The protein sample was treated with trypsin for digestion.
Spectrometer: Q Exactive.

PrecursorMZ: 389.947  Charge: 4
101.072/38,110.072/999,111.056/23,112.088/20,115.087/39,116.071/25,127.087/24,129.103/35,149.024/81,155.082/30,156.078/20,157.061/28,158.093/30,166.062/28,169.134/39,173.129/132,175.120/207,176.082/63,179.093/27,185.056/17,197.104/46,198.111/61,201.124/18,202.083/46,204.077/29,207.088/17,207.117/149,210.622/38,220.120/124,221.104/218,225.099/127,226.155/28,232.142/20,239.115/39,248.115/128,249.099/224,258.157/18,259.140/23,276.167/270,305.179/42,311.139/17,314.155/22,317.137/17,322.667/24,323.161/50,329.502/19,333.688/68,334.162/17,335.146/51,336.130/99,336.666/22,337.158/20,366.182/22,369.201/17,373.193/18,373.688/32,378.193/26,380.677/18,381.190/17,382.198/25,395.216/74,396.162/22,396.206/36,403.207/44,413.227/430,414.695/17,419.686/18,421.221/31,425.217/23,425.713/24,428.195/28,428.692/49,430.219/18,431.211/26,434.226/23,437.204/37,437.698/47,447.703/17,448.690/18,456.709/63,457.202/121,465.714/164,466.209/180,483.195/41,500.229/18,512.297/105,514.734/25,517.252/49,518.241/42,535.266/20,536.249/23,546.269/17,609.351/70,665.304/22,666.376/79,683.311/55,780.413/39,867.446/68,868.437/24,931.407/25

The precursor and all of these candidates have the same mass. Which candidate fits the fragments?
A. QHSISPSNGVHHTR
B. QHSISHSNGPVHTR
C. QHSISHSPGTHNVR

B fits best.

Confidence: 99%
Matched peaks:
101.072  a1
110.072  imm. H
112.088  imm. R-NH3
127.087  int. GP-CO
155.082  int. GP
158.093  y1-NH3
173.129  int. SI-CO
175.120  y1
197.104  int. HS-CO
198.111  y3-H2O^2
201.124  int. SI
202.083  int. SN
207.088  int. HS-H2O
207.117  y3^2
221.104  int. HT-H2O
225.099  int. HS
239.115  int. HT
248.115  b2-H2O
249.099  b2-NH3
258.157  y2-H2O
259.140  y2-NH3
276.167  y2
305.179  y5^2
333.688  y6^2
335.146  b3-H2O
336.130  b3-NH3
336.666  b6-H2O^2
337.158  b6-NH3^2
380.677  b7-NH3^2
382.198  y7-NH3^2
395.216  y3-H2O
396.162  int. HSNG
396.206  y3-NH3
413.227  y3
425.217  y8-H2O^2
425.713  y8-NH3^2
434.226  y8^2
437.204  b8-H2O^2
437.698  b8-NH3^2
465.714  b9-H2O^2
466.209  b9-NH3^2
512.297  y4
514.734  b10-NH3^2
535.266  b5-H2O
536.249  b5-NH3
546.269  y10^2
609.351  y5
666.376  y6
683.311  b13-NH3^2
780.413  y7
867.446  y8
931.407  b9-NH3